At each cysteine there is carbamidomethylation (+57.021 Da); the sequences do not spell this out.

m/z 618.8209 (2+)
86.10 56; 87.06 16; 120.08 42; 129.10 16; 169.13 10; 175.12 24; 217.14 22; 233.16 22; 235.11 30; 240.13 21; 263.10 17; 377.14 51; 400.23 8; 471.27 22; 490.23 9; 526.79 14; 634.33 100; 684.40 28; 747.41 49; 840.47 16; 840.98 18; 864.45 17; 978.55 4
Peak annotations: 634.33 = y5, 86.10 = imm(L/I), 377.14 = b3, 747.41 = y6, 120.08 = imm(F), 235.11 = a2, 175.12 = y1, 471.27 = y4, 263.10 = b2, 87.06 = imm(N), 490.23 = b4, 400.23 = y3
Peptide matches: {"DFNLIYAPQR": "99%"}
PTMs: none | Share of listed intensity explained: 69% | Cleavages seen: 7 of 9 | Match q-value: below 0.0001 | Neutral mass: 1235.627 Da

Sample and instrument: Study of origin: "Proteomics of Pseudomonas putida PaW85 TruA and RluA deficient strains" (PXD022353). Species sampled: Pseudomonas putida KT2440. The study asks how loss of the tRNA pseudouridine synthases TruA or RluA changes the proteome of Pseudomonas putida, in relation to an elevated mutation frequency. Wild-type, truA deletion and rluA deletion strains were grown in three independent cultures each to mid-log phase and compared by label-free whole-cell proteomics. Proteolysis: trypsin. The peptides were measured on LTQ Orbitrap XL.